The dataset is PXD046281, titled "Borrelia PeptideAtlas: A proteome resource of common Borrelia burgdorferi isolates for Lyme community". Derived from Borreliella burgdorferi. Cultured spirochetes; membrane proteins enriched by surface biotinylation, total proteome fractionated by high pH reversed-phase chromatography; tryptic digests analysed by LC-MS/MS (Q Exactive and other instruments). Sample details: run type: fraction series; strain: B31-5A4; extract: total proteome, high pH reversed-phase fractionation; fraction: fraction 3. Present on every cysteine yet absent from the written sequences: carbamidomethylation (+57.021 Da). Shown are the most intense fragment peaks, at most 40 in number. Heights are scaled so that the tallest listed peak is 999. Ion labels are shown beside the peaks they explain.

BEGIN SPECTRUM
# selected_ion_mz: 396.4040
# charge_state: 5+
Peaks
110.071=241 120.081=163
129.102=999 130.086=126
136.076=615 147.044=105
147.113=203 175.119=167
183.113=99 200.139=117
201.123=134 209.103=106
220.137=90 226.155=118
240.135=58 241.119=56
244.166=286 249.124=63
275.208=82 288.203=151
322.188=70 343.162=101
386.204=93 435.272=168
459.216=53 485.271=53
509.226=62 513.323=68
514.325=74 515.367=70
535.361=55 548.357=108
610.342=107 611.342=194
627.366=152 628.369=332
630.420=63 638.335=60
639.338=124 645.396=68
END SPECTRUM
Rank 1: no peptide assigned
Measured neutral mass: 1976.984 Da